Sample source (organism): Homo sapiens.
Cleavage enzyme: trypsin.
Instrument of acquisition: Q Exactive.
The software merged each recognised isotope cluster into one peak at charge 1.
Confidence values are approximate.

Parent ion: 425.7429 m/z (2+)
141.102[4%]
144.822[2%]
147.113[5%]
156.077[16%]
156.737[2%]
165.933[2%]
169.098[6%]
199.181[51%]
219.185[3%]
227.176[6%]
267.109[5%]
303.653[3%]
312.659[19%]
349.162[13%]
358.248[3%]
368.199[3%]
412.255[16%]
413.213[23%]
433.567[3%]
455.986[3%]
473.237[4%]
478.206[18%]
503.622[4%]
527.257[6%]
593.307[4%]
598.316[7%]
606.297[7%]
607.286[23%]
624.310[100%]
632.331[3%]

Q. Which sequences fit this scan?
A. IIPNHEK 95%

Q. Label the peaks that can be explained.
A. 147.113 y1; 199.181 a2; 227.176 b2; 267.109 int HE; 303.653 y5-18^2; 312.659 y5^2; 349.162 int PNH; 413.213 y3; 478.206 int PNHE; 527.257 y4; 606.297 y5-18; 607.286 y5-17; 624.310 y5

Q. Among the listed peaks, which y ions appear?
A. y1, y3, y4 and y5.

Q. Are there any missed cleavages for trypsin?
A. None present.

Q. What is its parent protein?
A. Myosin-10 (MYH10, P35580), residues 679 to 685; it is shared, with other genes numbering 2.